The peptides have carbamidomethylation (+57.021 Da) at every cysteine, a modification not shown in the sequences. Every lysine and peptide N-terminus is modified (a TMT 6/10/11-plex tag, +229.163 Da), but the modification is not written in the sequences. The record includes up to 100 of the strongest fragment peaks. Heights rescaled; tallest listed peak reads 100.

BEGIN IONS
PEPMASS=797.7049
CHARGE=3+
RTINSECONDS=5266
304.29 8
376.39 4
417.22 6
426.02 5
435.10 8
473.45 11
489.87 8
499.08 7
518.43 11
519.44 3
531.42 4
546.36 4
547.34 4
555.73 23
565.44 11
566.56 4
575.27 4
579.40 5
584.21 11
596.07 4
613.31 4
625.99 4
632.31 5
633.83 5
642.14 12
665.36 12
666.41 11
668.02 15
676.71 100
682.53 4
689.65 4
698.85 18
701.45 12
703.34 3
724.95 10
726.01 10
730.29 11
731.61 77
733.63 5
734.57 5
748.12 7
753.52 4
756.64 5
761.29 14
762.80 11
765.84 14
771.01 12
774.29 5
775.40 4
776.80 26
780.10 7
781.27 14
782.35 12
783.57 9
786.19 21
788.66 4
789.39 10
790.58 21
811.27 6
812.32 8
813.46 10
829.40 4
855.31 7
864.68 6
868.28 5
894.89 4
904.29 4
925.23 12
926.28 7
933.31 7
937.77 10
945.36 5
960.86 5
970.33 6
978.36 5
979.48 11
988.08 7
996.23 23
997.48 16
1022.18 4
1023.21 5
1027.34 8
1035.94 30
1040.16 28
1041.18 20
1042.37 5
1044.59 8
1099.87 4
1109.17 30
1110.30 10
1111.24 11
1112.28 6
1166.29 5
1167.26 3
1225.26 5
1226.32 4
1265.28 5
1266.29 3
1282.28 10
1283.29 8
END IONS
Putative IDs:
- STFTDSQLGNADMEM[Oxidation]TLER 65%
- STFTDSQLGNADM[Oxidation]EMTLER 35%
Too few site-determining ions to place the modification firmly.
Observed mass: 2390.093 Da
Peak labels (first sequence): 417.22 [y3] | 665.36 [y5] | 925.23 [y7] | 1040.16 [y8] | 1111.24 [y9] | 1225.26 [y10] | 613.31 [y10^2] | 1282.28 [y11] | 642.14 [y11^2] | 762.80 [y13^2] | 781.27 [b5] | 868.28 [b6] | 996.23 [b7] | 1166.29 [b9] | 584.21 [b9^2] | 676.71 [b11^2] | 937.77 [b15^2] | 724.95 [b12-H2O^2] | 1035.94 [b17-H2O^2 or b17-NH3^2] | 1109.17 [b18^2 or b8] | 926.28 [y7 iso1] | 1041.18 [y8 iso1] | 1112.28 [y9 iso1] | 1167.26 [b9 iso1] | 1226.32 [y10 iso1] | 1283.29 [y11 iso1]

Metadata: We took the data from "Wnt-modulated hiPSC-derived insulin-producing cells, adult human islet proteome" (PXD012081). The specimen is from Homo sapiens. Sample conditions: run type: fraction series; material: hiPSC-derived pancreatic endocrine cells and adult pancreatic islets (mixed in TMT pool); extract: basic pH reversed-phase peptide fraction. The peptides come from proteins digested with trypsin. Data were collected with CID fragmentation on Orbitrap Fusion. Expect fragment mass errors of up to 0.5 m/z.